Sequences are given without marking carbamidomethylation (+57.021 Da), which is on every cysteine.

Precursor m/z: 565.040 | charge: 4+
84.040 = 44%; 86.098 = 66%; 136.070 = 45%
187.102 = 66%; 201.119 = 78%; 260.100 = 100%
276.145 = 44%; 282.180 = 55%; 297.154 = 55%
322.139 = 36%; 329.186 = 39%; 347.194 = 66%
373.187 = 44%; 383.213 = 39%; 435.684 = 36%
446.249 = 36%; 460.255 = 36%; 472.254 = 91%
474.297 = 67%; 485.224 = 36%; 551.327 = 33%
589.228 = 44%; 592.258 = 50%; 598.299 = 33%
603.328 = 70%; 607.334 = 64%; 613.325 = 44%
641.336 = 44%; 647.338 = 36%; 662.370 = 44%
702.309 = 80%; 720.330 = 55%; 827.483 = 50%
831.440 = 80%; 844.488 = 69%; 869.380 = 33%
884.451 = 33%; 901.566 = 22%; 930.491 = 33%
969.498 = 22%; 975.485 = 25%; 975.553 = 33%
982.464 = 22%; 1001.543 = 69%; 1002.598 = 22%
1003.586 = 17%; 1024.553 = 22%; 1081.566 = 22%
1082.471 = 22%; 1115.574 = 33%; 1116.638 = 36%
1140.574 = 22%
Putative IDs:
1) VCLVQGTAEALNAVHSFIAEK (confidence 90%)
Modifications: only the fixed ones | Molecular formula: C99H161N27O31S | Matched intensity: 32% | Backbone bonds with an ion: 9 of 20 | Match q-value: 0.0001 | Source protein: RNA-binding protein Nova-2 (NOVA2, Q9UNW9) | Residues: 82-102 | Measured neutral mass: 2256.131 Da
Assigned peaks: immonium L/I at 86.098, b2 at 260.100, y3-H2O at 329.186, y3 at 347.194, b3 at 373.187, b4 at 472.254, y5 at 607.334, y12-H2O++ at 641.336, y7 at 831.440, y17-H2O++ at 884.451, y8 at 930.491, y9 at 1001.543, y10 at 1115.574

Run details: The origin of the sample is Homo sapiens. Experimental condition: strain: 585A1 induced pluripotent stem cell line; material: cells. Proteins were cut into peptides with trypsin. Acquisition instrument: TripleTOF 5600.